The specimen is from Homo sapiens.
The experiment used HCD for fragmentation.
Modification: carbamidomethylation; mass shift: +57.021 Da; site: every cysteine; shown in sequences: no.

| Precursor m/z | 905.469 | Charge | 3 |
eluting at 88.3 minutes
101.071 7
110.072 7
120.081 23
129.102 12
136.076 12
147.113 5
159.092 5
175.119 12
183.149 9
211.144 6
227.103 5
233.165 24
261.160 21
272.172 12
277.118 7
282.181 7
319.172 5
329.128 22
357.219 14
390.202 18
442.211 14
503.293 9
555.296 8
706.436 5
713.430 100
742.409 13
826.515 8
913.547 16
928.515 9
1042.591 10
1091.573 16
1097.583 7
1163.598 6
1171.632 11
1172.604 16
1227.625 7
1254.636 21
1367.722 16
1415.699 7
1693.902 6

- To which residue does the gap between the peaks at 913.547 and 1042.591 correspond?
  The peaks are 129.044 apart, matching glutamate (E) with residue mass 129.043.

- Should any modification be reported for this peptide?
  No, none.

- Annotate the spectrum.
  175.119: y1 +R, 319.172: y3 +SG, 503.293: y5 +AL, 713.430: y7 +PI, 357.219: y7++, 826.515: y8 +I, 913.547: y9 +S, 1042.591: y10 +E, 1171.632: y11 +E, 1693.902: y16, 1097.583: y20++, 1227.625: y22++ +EM, 261.160: b2 +IF, 390.202: b3 +E, 1415.699: b12, 233.165: a2, 183.149: internal PI-CO, 211.144: internal PI, 277.118: internal FE, 282.181: internal PIA, 101.071: immonium Q, 120.081: immonium F, 159.092: immonium W

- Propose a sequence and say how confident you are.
  IFEMGWEKPSPIQEESIPIALSGR
How sure: confident, 99%

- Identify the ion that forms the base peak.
  m/z 713.430 = y7; the last 7 residues (PIALSGR), charge 1+.

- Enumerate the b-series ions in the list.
  b2, b3 and b12.

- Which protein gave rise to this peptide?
  Probable ATP-dependent RNA helicase DDX6 (DDX6, P26196), residues 111 to 134.

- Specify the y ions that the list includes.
  y1, y3, y5, y7, y8, y9, y10, y11, y16, y20 and y22.